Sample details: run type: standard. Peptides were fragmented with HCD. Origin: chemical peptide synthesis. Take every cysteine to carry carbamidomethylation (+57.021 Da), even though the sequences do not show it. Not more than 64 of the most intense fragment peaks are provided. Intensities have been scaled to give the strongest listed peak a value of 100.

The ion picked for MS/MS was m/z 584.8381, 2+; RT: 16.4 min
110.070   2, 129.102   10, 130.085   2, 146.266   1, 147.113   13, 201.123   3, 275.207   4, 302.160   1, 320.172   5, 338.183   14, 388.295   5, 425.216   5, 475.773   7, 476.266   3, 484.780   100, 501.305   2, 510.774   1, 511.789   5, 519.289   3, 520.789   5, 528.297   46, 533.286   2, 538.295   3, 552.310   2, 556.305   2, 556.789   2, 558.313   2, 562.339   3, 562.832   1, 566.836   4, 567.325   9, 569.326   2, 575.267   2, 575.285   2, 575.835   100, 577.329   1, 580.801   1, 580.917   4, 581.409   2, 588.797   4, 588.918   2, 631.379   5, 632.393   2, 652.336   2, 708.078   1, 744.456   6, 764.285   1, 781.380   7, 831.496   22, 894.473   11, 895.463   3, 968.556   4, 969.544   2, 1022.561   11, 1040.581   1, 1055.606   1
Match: ISHSLNELKK
Confidence: 99%
Runners-up: n/a
Calculated monoisotopic mass: 1167.6612 Da
Error: +0.4 ppm
Backbone bonds with an ion: 9 of 9
Neutral mass: 1167.662 Da
Order not shown by the fragments: none
Fragment annotation:
110.070   2 immonium H, 129.102   10 y1-H2O, 130.085   2 y1-NH3, 146.266   1 ?, 147.113   13 y1, 201.123   3 b2, 275.207   4 y2, 302.160   1 ?, 320.172   5 b3-H2O, 338.183   14 b3, 388.295   5 y3, 425.216   5 b4, 475.773   7 y8-H2O^2, 476.266   3 y8-NH3^2, 484.780   100 y8^2, 501.305   2 ?, 510.774   1 ?, 511.789   5 b9^2, 519.289   3 y9-H2O^2, 520.789   5 ?, 528.297   46 y9^2, 533.286   2 ?, 538.295   3 b5, 552.310   2 ?, 556.305   2 ?, 556.789   2 ?, 558.313   2 ?, 562.339   3 ?, 562.832   1 ?, 566.836   4 ?, 567.325   9 ?, 569.326   2 ?, 575.267   2 ?, 575.285   2 ?, 575.835   100 precursor-H2O^2, 577.329   1 ?, 580.801   1 ?, 580.917   4 ?, 581.409   2 ?, 588.797   4 ?, 588.918   2 ?, 631.379   5 y5, 632.393   2 ?, 652.336   2 b6, 708.078   1 ?, 744.456   6 y6, 764.285   1 ?, 781.380   7 b7, 831.496   22 y7, 894.473   11 b8, 895.463   3 ?, 968.556   4 y8, 969.544   2 ?, 1022.561   11 b9, 1040.581   1 ?, 1055.606   1 ?